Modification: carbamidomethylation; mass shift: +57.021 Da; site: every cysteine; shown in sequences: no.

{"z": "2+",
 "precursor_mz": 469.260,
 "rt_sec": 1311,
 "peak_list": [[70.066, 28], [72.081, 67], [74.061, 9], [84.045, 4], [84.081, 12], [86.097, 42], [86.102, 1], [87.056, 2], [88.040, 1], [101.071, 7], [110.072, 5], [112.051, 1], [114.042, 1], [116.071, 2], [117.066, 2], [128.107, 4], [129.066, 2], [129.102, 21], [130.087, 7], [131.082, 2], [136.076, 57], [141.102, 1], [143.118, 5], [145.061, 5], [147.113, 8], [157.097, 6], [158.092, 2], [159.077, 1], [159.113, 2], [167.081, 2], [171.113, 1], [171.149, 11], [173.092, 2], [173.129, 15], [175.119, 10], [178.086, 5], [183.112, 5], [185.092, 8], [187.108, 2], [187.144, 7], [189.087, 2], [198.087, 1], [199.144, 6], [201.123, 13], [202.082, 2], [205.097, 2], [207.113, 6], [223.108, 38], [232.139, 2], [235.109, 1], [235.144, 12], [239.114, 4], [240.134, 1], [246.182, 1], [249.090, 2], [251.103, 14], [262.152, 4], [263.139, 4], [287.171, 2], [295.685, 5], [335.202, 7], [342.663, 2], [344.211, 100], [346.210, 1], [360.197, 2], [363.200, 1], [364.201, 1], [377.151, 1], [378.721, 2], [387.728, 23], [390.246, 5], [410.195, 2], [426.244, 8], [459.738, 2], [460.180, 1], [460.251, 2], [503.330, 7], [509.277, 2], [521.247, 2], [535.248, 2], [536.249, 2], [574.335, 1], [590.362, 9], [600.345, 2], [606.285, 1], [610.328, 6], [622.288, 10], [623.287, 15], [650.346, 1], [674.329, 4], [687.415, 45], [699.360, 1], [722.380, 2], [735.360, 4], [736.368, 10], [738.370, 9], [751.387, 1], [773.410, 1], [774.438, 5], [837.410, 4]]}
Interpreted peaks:
y1+ +R	175.119
y2+ +S	262.152
y3+ +K	390.246
y4+ +L	503.330
y5+ +S	590.362
y5++	295.685
y6+ +P	687.415
y6++	344.211
y7++ +S	387.728
b2+ +YS	251.103
y1-NH3+	158.092
y5-NH3++	287.171
y6-H2O++	335.202
y7-H2O++	378.721
a2+	223.108
parent-H2O++	460.251
internal-SP-CO	157.097
internal-SP-H2O	167.081
internal-SL-CO	173.129
internal-SL-H2O	183.112
internal-SP	185.092
internal-SL	201.123
immonium P	70.066
immonium K-NH3	84.081
immonium L/I	86.097
immonium Y	136.076
Best match: YSPSLKSR - 99%
Molecular formula: C41H68N12O13
Intensity explained: 57%
Protein: Immunoglobulin heavy variable 2-5 (IGHV2-5, P01817)
Location: 80-87
Species: Homo sapiens
Neutral mass: 936.505 Da
Residues whose order the peaks leave open: none

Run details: In terms of species, the sample is from Homo sapiens. Sample details: material: serum antibodies; extract: desmoglein affinity column unbound fraction; method: LC-MS/MS, Q Exactive Plus. Proteins were digested with trypsin. Fragmentation type: HCD.